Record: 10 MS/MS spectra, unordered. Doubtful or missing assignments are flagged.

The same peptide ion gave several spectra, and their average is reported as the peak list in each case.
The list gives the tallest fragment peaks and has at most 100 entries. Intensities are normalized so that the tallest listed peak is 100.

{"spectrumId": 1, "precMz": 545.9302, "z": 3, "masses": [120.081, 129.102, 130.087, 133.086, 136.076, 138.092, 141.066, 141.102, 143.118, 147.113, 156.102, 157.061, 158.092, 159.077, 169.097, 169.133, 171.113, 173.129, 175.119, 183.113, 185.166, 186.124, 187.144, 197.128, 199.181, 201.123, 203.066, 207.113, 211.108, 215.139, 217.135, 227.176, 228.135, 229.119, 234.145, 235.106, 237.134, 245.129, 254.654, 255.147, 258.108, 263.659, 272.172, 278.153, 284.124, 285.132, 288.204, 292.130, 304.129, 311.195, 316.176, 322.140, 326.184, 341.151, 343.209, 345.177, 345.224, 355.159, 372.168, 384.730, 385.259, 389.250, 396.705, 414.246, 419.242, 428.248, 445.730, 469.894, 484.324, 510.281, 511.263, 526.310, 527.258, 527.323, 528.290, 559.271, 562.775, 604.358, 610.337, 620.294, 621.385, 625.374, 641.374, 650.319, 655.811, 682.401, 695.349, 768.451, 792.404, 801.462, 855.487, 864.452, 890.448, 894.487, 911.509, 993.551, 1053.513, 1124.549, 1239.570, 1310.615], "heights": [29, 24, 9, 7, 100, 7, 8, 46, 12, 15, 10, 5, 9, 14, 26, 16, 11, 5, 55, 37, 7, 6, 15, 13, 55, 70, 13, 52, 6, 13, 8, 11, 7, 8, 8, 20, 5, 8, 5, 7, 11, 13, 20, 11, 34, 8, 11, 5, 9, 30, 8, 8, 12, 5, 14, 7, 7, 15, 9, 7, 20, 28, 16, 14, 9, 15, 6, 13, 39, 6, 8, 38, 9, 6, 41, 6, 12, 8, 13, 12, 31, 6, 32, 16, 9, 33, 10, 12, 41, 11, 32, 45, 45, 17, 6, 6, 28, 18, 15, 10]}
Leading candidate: EVPADAYY[Nitro]GVHTLR (confident)
Peak labels: 175.12 (y1 +R), 288.20 (y2 +L), 389.25 (y3 +T), 526.31 (y4 +H), 263.66 (y4(2+)), 625.37 (y5 +V), 682.40 (y6 +G), 890.45 (y7 +Y[Nitro]), 445.73 (y7(2+)), 1053.51 (y8 +Y), 527.26 (y8(2+)), 1124.55 (y9 +A), 562.78 (y9(2+)), 1239.57 (y10 +D), 620.29 (y10(2+)), 1310.62 (y11 +A), 655.81 (y11(2+)), 469.89 (y12(3+) +P), 229.12 (b2 +EV), 158.09 (y1-17), 186.12 (y3-18(2+)), 254.65 (y4-18(2+)), 255.15 (y4-17(2+)), 211.11 (b2-18), 201.12 (a2), 258.11 (int ADA), 284.12 (int PAD), 355.16 (int PADA), 136.08 (imm(Y)), 285.13 (int PAD+i), 527.32 (y4+i)

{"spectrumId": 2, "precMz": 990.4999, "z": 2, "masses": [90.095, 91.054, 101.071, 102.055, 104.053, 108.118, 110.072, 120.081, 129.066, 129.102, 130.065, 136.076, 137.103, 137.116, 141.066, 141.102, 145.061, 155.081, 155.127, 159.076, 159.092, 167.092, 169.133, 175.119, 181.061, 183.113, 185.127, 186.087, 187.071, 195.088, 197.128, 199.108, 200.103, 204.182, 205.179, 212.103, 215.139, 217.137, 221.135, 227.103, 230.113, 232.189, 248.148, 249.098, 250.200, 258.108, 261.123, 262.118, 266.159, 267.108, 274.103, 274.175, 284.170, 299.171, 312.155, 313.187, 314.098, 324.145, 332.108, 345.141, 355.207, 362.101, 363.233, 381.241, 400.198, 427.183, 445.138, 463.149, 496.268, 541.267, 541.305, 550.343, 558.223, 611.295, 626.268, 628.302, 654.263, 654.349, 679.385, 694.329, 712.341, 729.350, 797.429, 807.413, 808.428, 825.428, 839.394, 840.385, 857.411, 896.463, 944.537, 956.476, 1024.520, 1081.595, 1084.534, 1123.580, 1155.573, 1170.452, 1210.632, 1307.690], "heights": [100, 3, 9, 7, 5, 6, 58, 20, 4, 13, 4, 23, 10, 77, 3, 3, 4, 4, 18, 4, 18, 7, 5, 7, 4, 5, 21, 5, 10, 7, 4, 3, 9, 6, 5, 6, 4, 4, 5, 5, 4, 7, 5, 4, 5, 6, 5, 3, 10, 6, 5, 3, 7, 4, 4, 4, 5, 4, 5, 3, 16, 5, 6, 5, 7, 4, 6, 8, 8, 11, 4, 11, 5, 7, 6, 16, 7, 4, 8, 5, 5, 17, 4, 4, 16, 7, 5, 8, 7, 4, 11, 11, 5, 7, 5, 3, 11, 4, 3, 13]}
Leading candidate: K[Label:13C(6)15N(2)]LMDDTIAQVQTSGEAEK[Label:13C(6)15N(2)] (confident)
Peak labels: 155.13 (y1 +K[Label:13C(6)15N(2)]), 284.17 (y2 +E), 355.21 (y3 +A), 541.27 (y5 +GE), 628.30 (y6 +S), 729.35 (y7 +T), 857.41 (y8 +Q), 956.48 (y9 +V), 1084.53 (y10 +Q), 1155.57 (y11 +A), 250.20 (b2 +K[Label:13C(6)15N(2)]L), 381.24 (b3 +M), 496.27 (b4 +D), 611.30 (b5 +D), 712.34 (b6 +T), 825.43 (b7 +I), 896.46 (b8 +A), 1024.52 (b9 +Q), 1123.58 (b10 +V), 137.12 (y1-18), 266.16 (y2-18), 839.39 (y8-18), 840.39 (y8-17), 232.19 (b2-18), 363.23 (b3-18), 694.33 (b6-18), 807.41 (b7-18), 797.43 (a7), 258.11 (int GEA), 274.10 (int SGE), 299.17 (int AQV), 313.19 (int IAQ), 314.10 (int DDT-18), 332.11 (int DDT), 345.14 (int SGEA), 362.10 (int MDD), 463.15 (int MDDT), 101.07 (imm(Q)), 102.06 (imm(E)), 104.05 (imm(M))

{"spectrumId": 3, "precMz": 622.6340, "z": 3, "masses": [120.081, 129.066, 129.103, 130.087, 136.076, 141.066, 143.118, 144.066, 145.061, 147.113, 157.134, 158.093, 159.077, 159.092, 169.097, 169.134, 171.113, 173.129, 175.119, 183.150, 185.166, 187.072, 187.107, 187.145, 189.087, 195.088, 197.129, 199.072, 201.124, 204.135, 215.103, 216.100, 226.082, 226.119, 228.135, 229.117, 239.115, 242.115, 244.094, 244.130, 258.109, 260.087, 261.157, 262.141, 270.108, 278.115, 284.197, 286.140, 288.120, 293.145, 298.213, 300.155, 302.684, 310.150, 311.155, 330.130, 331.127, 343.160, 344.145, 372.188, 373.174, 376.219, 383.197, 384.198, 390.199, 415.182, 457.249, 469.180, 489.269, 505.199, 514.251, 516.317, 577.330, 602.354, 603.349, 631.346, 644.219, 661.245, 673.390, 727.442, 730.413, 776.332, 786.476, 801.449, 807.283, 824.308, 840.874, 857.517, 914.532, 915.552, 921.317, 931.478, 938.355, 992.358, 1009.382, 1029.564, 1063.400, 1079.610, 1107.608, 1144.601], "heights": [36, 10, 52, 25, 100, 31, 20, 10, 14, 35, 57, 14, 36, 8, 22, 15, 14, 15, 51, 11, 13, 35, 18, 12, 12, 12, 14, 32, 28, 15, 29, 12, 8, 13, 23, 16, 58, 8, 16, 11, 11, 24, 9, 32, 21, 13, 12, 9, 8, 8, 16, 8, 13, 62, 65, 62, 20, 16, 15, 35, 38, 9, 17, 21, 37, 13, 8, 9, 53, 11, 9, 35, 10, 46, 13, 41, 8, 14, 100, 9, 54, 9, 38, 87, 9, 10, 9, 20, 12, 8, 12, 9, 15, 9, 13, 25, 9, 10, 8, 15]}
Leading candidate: SGN[Deamidated]ANTDYNAAIALVQDK (fairly confident)
Peak labels: 147.11 (y1 +K), 262.14 (y2 +D), 390.20 (y3 +Q), 489.27 (y4 +V), 602.35 (y5 +L), 673.39 (y6 +A), 786.48 (y7 +I), 857.52 (y8 +A), 145.06 (b2 +SG), 260.09 (b3 +N[Deamidated]), 331.13 (b4 +A), 661.25 (b7 +NTD), 824.31 (b8 +Y), 938.36 (b9 +N), 1009.38 (b10 +A), 129.10 (y1-18), 130.09 (y1-17), 244.13 (y2-18), 372.19 (y3-18), 373.17 (y3-17), 644.22 (b7-17), 807.28 (b8-17), 921.32 (b9-17), 992.36 (b10-17), 1063.40 (b11-17), 244.09 (int GN[Deamidated]A), 284.20 (int ALV), 298.21 (int IAL), 343.16 (int VQD), 136.08 (imm(Y)), 603.35 (y5+i)

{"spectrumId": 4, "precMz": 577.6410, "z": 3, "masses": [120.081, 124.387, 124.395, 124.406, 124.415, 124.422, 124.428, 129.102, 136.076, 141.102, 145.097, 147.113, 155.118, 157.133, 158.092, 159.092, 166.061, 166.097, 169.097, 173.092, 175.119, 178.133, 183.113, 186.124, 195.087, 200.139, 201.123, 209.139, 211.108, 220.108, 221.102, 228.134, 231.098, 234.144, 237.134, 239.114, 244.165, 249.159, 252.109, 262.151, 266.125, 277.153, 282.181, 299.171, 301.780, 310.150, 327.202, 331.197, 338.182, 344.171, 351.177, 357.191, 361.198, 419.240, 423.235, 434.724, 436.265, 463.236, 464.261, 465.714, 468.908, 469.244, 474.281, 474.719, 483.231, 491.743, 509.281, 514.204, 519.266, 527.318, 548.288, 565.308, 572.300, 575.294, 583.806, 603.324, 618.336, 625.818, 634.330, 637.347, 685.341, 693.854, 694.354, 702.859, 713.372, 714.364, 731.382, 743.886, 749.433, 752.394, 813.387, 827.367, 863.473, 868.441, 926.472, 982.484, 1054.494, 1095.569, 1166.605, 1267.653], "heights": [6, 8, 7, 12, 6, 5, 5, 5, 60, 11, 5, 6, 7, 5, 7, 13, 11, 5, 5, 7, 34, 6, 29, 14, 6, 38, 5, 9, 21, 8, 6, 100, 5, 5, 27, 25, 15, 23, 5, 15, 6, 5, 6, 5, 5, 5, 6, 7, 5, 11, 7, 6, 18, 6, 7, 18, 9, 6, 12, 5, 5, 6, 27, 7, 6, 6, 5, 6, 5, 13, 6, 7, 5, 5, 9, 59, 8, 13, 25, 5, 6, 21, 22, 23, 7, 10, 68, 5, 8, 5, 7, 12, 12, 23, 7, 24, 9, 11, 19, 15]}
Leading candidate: LNVHTAINHQEIWR (confident)
Peak labels: 175.12 (y1 +R), 361.20 (y2 +W), 474.28 (y3 +I), 603.32 (y4 +E), 731.38 (y5 +Q), 868.44 (y6 +H), 434.72 (y6(2+)), 982.48 (y7 +N), 491.74 (y7(2+)), 1095.57 (y8 +I), 548.29 (y8(2+)), 1166.61 (y9 +A), 583.81 (y9(2+)), 1267.65 (y10 +T), 634.33 (y10(2+)), 702.86 (y11(2+) +H), 468.91 (y11(3+)), 752.39 (y12(2+) +V), 228.13 (b2 +LN), 327.20 (b3 +V), 464.26 (b4 +H), 565.31 (b5 +T), 749.43 (b7 +AI), 863.47 (b8 +N), 158.09 (y1-17), 344.17 (y2-17), 713.37 (y5-18), 357.19 (y5-18(2+)), 483.23 (y7-17(2+)), 575.29 (y9-17(2+)), 625.82 (y10-17(2+)), 693.85 (y11-18(2+)), 743.89 (y12-17(2+)), 211.11 (b2-17), 618.34 (b6-18), 423.24 (b8-18(2+)), 200.14 (a2), 436.27 (a4), 145.10 (int TA-28), 173.09 (int TA), 209.14 (int VH-28), 221.10 (int HT-18), 237.13 (int VH), 239.11 (int HT), 252.11 (int NH), 266.13 (int HQ), 299.17 (int AIN), 310.15 (int HTA), 338.18 (int VHT), 351.18 (int NVH), 159.09 (imm(W)), 469.24 (y11(3+)+i), 694.35 (y11-18(2+)+i)

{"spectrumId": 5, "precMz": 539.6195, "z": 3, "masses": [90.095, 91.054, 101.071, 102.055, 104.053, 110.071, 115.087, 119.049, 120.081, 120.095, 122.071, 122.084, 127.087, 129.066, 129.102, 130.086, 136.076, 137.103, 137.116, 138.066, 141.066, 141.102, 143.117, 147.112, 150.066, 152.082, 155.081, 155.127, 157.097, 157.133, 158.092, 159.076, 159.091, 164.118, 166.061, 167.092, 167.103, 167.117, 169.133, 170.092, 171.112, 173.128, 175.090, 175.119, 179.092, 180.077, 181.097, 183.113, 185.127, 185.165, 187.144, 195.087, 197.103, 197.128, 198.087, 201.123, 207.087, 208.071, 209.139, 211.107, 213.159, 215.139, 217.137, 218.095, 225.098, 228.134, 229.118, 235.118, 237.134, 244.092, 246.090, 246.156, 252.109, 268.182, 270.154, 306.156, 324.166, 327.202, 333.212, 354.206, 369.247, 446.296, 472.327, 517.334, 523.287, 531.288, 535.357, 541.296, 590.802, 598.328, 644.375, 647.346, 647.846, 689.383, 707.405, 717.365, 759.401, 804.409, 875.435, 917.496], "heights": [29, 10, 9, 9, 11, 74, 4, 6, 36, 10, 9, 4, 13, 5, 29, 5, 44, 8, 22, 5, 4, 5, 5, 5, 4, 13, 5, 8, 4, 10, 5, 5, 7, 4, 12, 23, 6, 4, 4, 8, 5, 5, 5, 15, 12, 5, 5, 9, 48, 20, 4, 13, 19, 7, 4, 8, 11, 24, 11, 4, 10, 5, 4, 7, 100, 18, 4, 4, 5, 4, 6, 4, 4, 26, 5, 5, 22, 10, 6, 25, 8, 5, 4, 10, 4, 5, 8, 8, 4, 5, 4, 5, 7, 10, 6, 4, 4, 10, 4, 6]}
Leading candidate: SHVINMLDGDALR[Label:13C(6)15N(4)]R[Label:13C(6)15N(4)] (fairly confident)
Peak labels: 185.13 (y1 +R[Label:13C(6)15N(4)]), 535.36 (y4 +ALR[Label:13C(6)15N(4)]), 268.18 (y4(2+)), 707.41 (y6 +GD), 354.21 (y6(2+)), 590.80 (y10(2+)), 647.35 (y11(2+) +I), 225.10 (b2 +SH), 324.17 (b3 +V), 167.12 (y1-18), 207.09 (b2-18), 306.16 (b3-18), 197.10 (a2), 244.09 (int GDA), 327.20 (int VIN), 104.05 (imm(M)), 110.07 (imm(H)), 647.85 (y11(2+)+i)

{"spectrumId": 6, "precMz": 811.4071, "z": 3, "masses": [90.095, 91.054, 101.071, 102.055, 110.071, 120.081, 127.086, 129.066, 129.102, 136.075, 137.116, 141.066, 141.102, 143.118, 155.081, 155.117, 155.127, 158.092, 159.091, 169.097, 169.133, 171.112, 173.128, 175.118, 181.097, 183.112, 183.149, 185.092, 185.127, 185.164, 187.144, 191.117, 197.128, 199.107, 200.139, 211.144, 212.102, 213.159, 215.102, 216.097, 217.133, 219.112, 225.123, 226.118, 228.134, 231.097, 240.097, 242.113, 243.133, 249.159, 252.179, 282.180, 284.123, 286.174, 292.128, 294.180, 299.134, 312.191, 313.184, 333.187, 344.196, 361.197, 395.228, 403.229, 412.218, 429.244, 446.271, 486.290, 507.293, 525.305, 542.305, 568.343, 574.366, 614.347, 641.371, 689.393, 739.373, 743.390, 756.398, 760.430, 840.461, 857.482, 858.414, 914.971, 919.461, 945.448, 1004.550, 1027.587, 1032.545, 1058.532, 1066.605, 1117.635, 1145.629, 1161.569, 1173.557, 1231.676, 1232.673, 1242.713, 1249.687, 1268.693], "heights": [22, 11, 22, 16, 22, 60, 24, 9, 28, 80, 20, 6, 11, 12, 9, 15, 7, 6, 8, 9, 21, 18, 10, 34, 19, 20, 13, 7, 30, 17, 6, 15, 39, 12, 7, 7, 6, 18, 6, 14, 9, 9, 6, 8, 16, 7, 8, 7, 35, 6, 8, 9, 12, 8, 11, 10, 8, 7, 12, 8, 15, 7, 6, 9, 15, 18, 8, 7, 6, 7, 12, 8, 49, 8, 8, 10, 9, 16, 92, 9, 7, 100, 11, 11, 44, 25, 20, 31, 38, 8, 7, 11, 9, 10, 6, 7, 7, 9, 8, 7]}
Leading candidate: ELIYQPTLTEADLSDEQTVTR[Label:13C(6)15N(4)] (confident)
Peak labels: 185.13 (y1 +R[Label:13C(6)15N(4)]), 286.17 (y2 +T), 486.29 (y4 +TV), 614.35 (y5 +Q), 743.39 (y6 +E), 858.41 (y7 +D), 945.45 (y8 +S), 1058.53 (y9 +L), 1173.56 (y10 +D), 243.13 (b2 +EL), 225.12 (b2-18), 102.06 (a1), 101.07 (imm(Q)), 136.08 (imm(Y))

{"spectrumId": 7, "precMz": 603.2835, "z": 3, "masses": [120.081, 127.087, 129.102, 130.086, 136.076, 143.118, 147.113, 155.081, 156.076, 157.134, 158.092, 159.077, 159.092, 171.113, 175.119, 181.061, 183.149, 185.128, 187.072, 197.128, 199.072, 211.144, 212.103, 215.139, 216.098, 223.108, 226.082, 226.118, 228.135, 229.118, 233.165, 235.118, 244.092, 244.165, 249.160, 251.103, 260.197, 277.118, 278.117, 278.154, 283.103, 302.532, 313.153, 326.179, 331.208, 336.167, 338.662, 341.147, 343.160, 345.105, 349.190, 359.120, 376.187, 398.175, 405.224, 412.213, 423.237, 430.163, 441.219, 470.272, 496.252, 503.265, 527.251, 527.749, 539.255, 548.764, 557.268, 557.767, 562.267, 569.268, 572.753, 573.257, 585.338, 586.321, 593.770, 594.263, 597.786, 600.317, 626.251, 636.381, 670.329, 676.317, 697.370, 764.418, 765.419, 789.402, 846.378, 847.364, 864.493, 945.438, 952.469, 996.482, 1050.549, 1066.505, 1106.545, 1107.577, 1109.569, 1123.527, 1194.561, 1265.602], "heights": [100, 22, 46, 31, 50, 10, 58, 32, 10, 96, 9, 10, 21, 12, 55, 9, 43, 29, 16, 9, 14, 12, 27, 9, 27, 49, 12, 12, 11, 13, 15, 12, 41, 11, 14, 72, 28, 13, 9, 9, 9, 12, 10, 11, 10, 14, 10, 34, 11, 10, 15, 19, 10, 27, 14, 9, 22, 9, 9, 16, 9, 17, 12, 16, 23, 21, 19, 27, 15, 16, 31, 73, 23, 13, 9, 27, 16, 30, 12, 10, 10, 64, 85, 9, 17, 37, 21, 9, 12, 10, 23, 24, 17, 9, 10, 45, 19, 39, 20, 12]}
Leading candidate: AINEDAAGNYIHY[Nitro]GVR (confident)
Peak labels: 175.12 (y1 +R), 331.21 (y3 +GV), 539.26 (y4 +Y[Nitro]), 676.32 (y5 +H), 338.66 (y5(2+)), 789.40 (y6 +I), 952.47 (y7 +Y), 1066.51 (y8 +N), 1123.53 (y9 +G), 562.27 (y9(2+)), 1194.56 (y10 +A), 597.79 (y10(2+)), 1265.60 (y11 +A), 185.13 (b2 +AI), 158.09 (y1-17), 157.13 (a2), 359.12 (int NED), 430.16 (int NEDA), 136.08 (imm(Y))

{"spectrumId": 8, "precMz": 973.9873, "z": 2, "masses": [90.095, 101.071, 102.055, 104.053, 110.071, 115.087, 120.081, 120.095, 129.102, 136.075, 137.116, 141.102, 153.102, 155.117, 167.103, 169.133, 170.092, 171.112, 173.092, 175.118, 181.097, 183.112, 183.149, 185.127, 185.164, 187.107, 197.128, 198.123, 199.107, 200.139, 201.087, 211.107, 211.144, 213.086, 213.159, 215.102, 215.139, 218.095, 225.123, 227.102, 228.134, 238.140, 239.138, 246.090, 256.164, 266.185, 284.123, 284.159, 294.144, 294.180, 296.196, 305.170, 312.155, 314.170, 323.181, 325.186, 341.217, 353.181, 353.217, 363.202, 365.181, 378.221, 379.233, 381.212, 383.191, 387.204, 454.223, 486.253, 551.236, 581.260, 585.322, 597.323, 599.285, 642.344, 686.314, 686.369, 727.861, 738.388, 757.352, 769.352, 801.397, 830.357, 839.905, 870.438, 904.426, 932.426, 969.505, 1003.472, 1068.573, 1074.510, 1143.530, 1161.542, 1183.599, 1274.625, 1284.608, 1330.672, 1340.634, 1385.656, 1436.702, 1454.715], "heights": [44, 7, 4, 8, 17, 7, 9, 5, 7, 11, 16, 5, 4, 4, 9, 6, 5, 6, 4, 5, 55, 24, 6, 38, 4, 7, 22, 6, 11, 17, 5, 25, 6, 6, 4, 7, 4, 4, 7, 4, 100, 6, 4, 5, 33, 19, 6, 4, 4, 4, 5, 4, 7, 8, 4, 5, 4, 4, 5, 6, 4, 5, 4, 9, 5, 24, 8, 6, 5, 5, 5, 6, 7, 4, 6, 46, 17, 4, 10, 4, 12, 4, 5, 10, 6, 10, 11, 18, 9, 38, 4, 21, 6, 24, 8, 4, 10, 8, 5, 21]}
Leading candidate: LNIPMLSAAM[Carbamidomethyl]DTVTEAR[Carbamidomethyl] (doubtful) / LNIPM[Carbamidomethyl]LSAAMDTVTEAR[Carbamidomethyl] (doubtful)
Peak labels for the leading candidate: 228.13 (b2 +LN), 341.22 (b3 +I), 1161.54 (y10-17), 581.26 (y10-17(2+)), 211.11 (b2-17), 200.14 (a2), 102.06 (imm(E)), 104.05 (imm(M))

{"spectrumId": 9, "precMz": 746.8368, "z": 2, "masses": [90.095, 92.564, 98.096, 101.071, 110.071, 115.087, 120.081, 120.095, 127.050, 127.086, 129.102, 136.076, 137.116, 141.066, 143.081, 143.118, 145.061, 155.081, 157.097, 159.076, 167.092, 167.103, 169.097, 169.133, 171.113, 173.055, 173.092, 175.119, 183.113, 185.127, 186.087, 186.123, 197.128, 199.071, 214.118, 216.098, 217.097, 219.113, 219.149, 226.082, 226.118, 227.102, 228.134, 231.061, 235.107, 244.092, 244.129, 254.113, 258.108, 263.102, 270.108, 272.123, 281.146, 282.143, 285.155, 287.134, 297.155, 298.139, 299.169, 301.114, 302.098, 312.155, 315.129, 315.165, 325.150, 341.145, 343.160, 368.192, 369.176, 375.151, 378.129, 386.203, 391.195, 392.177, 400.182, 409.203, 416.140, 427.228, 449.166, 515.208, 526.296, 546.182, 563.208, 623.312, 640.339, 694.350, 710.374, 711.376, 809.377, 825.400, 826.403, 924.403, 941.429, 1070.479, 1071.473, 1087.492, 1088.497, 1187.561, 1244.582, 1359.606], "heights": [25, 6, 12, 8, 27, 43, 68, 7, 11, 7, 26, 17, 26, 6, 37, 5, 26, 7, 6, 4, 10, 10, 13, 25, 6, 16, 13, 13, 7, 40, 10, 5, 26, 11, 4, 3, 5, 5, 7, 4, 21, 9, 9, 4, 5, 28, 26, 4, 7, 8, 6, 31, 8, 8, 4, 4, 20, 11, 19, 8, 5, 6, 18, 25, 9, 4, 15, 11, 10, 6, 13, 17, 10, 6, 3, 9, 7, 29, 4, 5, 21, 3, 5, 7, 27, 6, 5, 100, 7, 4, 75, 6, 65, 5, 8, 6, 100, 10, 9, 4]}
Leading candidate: AAN[Deamidated]GVFDDAN[Deamidated]VQNR (doubtful) / AAN[Deamidated]GVFDDANVQN[Deamidated]R (doubtful) / AAN[Deamidated]GVFDDANVQ[Deamidated]NR (doubtful)
Peak labels for the leading candidate: 175.12 (y1 +R), 143.08 (b2 +AA), 258.11 (b3 +N[Deamidated]), 315.13 (b4 +G), 115.09 (a2), 287.13 (a4), 101.07 (imm(Q)), 120.08 (imm(F))

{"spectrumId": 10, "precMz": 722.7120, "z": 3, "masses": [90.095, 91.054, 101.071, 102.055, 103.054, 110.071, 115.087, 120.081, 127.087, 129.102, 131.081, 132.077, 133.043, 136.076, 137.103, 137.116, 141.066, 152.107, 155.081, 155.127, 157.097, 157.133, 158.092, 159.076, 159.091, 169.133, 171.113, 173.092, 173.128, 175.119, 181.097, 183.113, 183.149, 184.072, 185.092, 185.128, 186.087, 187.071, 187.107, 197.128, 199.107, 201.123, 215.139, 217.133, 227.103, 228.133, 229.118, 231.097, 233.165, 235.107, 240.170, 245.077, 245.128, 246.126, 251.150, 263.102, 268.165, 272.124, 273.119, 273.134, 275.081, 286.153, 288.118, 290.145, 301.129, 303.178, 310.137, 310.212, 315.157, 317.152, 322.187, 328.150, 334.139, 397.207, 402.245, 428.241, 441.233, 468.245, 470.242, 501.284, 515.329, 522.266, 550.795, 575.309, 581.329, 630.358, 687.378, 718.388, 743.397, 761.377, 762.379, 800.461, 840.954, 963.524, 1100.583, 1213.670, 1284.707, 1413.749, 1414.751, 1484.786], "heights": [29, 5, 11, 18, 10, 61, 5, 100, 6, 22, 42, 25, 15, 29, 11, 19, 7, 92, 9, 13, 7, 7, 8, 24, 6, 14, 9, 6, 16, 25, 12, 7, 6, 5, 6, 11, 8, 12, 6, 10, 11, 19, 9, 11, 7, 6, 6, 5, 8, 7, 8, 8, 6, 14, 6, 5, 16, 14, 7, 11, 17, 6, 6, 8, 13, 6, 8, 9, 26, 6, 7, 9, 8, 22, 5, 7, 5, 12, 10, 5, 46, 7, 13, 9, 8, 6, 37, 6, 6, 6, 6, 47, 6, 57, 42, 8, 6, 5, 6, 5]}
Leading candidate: SANC[Carbamidomethyl]LK[Label:13C(6)15N(2)]AEAIHYIGDLVQR (confident)
Peak labels: 175.12 (y1 +R), 303.18 (y2 +Q), 402.25 (y3 +V), 515.33 (y4 +L), 630.36 (y5 +D), 687.38 (y6 +G), 800.46 (y7 +I), 963.52 (y8 +Y), 1100.58 (y9 +H), 550.80 (y9(2+)), 1213.67 (y10 +I), 1284.71 (y11 +A), 1413.75 (y12 +E), 1484.79 (y13 +A), 159.08 (b2 +SA), 273.12 (b3 +N), 158.09 (y1-17), 286.15 (y2-17), 141.07 (b2-18), 131.08 (a2), 272.12 (int AEA), 322.19 (int AIH), 101.07 (imm(Q)), 102.06 (imm(E)), 110.07 (imm(H)), 133.04 (imm(C(cam))), 136.08 (imm(Y)), 1414.75 (y12+i)

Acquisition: The sample is from Escherichia coli. Which fragmentation method? HCD.